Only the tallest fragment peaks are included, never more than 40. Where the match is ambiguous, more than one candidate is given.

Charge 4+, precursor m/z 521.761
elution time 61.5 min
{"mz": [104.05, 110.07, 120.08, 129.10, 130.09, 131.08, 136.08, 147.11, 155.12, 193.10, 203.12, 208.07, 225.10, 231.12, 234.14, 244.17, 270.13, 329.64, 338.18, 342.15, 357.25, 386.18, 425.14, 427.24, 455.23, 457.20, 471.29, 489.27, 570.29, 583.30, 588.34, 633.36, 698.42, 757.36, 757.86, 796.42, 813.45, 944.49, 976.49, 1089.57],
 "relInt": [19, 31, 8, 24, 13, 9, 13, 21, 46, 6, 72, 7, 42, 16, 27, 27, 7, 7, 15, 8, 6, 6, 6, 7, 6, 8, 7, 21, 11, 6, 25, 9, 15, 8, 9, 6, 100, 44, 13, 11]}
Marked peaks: 147.11 -> y1 +K | 234.14 -> y2 +S | 329.64 -> y6++ | 386.18 -> y7++ +L | 225.10 -> b2 +SH | 338.18 -> b3 +L | 129.10 -> y1-H2O | 130.09 -> y1-NH3 | 425.14 -> internal HN[+0.9840]GD | 110.07 -> immonium H | 120.08 -> immonium F | 136.08 -> immonium Y
Possible sequences:
* SHLPYRFLPSDLHN[+0.9840]GDSK (moderate, 80%)
Observed mass: 2083.015 Da

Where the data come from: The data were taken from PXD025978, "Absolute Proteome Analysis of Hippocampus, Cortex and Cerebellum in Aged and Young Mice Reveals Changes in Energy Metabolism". In terms of species, the sample is from Mus musculus. Sample conditions: strain: C57BL/10J; extract: SDS lysate, MED FASP LysC and trypsin digest. The digest was prepared with trypsin. Run on Q Exactive HF, fragmented with HCD.